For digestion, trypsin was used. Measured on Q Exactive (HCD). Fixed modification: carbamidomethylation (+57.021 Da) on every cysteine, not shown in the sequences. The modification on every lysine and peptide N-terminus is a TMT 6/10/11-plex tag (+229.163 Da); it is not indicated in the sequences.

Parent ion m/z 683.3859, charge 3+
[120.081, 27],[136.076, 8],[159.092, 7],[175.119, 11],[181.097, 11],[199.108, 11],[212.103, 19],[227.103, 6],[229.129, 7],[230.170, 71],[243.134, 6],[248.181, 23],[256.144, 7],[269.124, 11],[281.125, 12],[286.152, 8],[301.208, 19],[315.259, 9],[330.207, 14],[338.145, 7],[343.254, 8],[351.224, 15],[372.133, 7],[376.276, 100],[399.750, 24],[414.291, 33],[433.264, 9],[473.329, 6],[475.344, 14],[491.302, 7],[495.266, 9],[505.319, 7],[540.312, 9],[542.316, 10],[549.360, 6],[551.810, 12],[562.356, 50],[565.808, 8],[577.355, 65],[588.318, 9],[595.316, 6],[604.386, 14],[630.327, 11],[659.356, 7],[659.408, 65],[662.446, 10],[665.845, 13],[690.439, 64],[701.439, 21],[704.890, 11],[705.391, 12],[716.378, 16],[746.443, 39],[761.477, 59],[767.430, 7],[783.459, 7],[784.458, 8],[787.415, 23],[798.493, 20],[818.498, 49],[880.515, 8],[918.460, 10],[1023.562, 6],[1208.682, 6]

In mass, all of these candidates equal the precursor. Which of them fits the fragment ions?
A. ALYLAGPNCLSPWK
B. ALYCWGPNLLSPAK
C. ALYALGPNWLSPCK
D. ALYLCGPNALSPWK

A, ALYLAGPNCLSPWK. Count of matched b and y ions: 11 for A, 4 for B, 6 for C and 9 for D.

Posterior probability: 99%
Fragment annotation: 376.276 [y1]; 562.356 [y2]; 659.408 [y3]; 330.207 [y3^2]; 746.443 [y4]; 301.208 [b1]; 414.291 [b2]; 577.355 [b3]; 690.439 [b4]; 761.477 [b5]; 818.498 [b6]; 549.360 [a3]; 662.446 [a4]; 212.103 [int(PN)]; 269.124 [int(GPN)]; 372.133 [int(PNC)]; 136.076 [imm Y]; 159.092 [imm W]; 230.170 [tag ion]